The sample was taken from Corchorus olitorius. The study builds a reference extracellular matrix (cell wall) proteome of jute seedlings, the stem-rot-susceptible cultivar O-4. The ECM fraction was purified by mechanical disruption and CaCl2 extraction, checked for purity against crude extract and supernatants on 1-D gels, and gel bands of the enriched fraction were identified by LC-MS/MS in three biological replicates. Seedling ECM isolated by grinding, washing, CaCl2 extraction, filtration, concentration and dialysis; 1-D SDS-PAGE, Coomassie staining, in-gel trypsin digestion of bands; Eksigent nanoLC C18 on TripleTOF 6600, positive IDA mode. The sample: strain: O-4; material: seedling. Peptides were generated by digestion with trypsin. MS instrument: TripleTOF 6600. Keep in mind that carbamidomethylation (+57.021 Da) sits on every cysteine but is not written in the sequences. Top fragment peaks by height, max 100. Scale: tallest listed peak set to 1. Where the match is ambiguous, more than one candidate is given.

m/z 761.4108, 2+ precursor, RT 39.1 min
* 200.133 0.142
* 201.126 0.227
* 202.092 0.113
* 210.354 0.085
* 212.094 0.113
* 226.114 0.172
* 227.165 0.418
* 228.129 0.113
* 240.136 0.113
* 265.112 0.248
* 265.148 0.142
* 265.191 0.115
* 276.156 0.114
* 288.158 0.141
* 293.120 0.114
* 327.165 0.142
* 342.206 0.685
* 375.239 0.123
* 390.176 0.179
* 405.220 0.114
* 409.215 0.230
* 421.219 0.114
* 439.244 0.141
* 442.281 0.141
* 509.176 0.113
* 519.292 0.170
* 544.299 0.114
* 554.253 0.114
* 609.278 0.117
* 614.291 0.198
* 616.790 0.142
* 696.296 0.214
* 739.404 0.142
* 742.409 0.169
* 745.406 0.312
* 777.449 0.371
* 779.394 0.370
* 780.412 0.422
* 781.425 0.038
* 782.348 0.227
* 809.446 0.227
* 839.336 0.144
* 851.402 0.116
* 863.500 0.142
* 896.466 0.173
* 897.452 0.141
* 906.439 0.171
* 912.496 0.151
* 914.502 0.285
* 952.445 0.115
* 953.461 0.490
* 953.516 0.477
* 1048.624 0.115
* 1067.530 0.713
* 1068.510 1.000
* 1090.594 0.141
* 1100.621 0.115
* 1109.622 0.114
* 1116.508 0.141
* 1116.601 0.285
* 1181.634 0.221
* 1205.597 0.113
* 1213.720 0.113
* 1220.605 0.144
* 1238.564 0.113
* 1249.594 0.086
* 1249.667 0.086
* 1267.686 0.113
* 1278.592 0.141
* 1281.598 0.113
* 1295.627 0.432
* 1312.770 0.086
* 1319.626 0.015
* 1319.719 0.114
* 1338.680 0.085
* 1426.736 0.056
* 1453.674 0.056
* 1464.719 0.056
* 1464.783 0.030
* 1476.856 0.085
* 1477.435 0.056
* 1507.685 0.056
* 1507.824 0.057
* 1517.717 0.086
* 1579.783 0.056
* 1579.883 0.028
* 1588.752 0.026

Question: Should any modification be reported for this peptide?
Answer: Nope.

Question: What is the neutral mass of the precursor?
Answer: 1520.807 Da = 2 × (m/z − 1.00728).

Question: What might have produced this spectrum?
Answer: ILDINGSICFLTR
Conf.: very high, 99%

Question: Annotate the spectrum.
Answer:
  1067.53 y9
  342.21 b3
  953.46 y8
  1295.63 y11
  809.45 y6
  896.47 y7
  519.29 y4-NH3
  1116.51 b10-NH3
  1278.59 y11-NH3
  276.16 y2
  405.22 y6++

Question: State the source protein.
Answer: Aminomethyltransferase (COLO4_31797, A0A1R3H3A5), residues 212 to 224.